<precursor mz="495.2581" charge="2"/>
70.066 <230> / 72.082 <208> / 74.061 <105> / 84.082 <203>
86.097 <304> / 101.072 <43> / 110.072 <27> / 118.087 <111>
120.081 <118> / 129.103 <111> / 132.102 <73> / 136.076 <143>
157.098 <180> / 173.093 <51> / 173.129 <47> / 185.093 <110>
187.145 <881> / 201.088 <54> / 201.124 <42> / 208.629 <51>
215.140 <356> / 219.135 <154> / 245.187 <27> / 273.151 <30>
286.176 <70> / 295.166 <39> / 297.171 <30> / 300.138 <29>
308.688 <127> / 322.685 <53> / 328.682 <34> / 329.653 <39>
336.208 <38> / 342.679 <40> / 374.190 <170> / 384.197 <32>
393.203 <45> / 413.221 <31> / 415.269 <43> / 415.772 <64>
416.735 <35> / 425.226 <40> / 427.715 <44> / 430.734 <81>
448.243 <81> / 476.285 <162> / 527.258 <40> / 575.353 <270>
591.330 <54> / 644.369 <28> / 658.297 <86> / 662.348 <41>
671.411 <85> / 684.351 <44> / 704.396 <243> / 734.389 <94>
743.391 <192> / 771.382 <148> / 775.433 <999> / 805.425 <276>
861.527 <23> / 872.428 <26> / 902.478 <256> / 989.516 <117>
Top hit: SPADRMLTV
Posterior probability: 99%
Other candidates: nothing close
Modified residues: none
Theoretical neutral mass: 988.5012 Da
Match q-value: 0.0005
Protein: Speckle targeted PIP5K1A-regulated poly(A) polymerase (TUT1, Q9H6E5)
Taxon: Homo sapiens
Measured neutral mass: 988.502 Da
Peak assignments:
70.066 <230> immonium P / 72.082 <208> immonium V / 74.061 <105> immonium T / 84.082 <203> ?
86.097 <304> immonium L/I / 101.072 <43> ? / 110.072 <27> ? / 118.087 <111> y1
120.081 <118> ? / 129.103 <111> ? / 132.102 <73> ? / 136.076 <143> ?
157.098 <180> a2 / 173.093 <51> ? / 173.129 <47> ? / 185.093 <110> b2
187.145 <881> ? / 201.088 <54> ? / 201.124 <42> y2-H2O / 208.629 <51> ?
215.140 <356> ? / 219.135 <154> y2 / 245.187 <27> ? / 273.151 <30> ?
286.176 <70> ? / 295.166 <39> ? / 297.171 <30> ? / 300.138 <29> ?
308.688 <127> ? / 322.685 <53> ? / 328.682 <34> ? / 329.653 <39> b6++
336.208 <38> ? / 342.679 <40> ? / 374.190 <170> ? / 384.197 <32> ?
393.203 <45> ? / 413.221 <31> ? / 415.269 <43> ? / 415.772 <64> ?
416.735 <35> ? / 425.226 <40> ? / 427.715 <44> b8-H2O++ / 430.734 <81> ?
448.243 <81> ? / 476.285 <162> ? / 527.258 <40> b5 / 575.353 <270> ?
591.330 <54> ? / 644.369 <28> ? / 658.297 <86> b6 / 662.348 <41> ?
671.411 <85> ? / 684.351 <44> internal PADRML / 704.396 <243> ? / 734.389 <94> y6
743.391 <192> a7 / 771.382 <148> b7 / 775.433 <999> ? / 805.425 <276> y7
861.527 <23> ? / 872.428 <26> b8 / 902.478 <256> y8 / 989.516 <117> parent
Likely also present: TLAEVSTRL (2+, m/z 495.29): y1 132.102, b2 215.140, b3 286.176, y4 476.285, y5 575.353, y6 704.396, y7 775.433

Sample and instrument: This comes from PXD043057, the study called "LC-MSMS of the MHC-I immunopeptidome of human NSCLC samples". Sampled organism(s): Homo sapiens. Experimental condition: material: lung tumor tissue; clinical group: non-small cell lung carcinoma; extract: MHC class I immunoprecipitation (W6/32), eluted peptides. There was no protease digestion in this experiment. The peptides were measured on orbitrap.